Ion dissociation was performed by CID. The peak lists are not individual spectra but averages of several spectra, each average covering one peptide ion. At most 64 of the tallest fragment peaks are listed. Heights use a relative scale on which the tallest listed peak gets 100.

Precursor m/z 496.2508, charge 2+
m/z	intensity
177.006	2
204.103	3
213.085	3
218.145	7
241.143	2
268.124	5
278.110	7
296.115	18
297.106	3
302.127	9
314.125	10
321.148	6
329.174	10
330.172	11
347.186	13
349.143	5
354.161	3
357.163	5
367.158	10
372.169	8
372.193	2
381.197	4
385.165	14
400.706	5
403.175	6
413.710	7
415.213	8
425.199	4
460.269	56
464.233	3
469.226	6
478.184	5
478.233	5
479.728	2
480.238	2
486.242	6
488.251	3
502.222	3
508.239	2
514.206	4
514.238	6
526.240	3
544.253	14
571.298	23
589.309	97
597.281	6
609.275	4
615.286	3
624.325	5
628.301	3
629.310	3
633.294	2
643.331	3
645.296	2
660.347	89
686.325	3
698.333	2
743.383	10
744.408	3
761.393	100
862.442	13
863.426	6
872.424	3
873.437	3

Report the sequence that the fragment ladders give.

At charge 2+, a precursor m/z of 496.2508 gives a neutral mass of 990.487 Da.

The y series is read from the C-terminus and starts from water plus a proton (19.018):
y2 218.145: +199.127 = a gap (could be A + K, in either order)
y3 347.186: +129.041 = E
y4 460.269: +113.083 = L/I
y5 589.309: +129.040 = E
y6 660.347: +71.038 = A
y7 761.393: +101.046 = T
y8 862.442: +101.049 = T
From the last y ion to the whole peptide (MH+): 129.05 = E

b series, N-terminal end first, starting from the mass of a proton (1.007):
b? 403.175: +402.168 = a gap that this step does not resolve
b? 645.296: +242.121 = a gap (could be E + L/I, or K + N, or N + Q, in either order)
Gap from the last b ion to MH+ - H2O: 328.19 = a gap that this step does not resolve

From these steps alone: ETTAELE<199.127>. Each L may be isoleucine.

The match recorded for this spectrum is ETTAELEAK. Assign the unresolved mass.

- AK: calculated 199.132, observed 199.127
Calculated mass 990.487 Da; observed 990.487 Da.

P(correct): 0.99
Peak annotations: 218.145 -> y2 | 347.186 -> y3 | 460.269 -> y4 | 589.309 -> y5 | 660.347 -> y6 | 761.393 -> y7 | 381.197 -> y7 2+ | 862.442 -> y8 | 403.175 -> b4 | 645.296 -> b6 | 329.174 -> y3-H2O | 571.298 -> y5-H2O | 743.383 -> y7-H2O | 372.193 -> y7-H2O 2+ | 213.085 -> b2-H2O | 314.125 -> b3-H2O | 385.165 -> b4-H2O | 514.206 -> b5-H2O | 302.127 -> internal TAE | 354.161 -> internal ELE-H2O | 372.169 -> internal ELE | 415.213 -> internal TAEL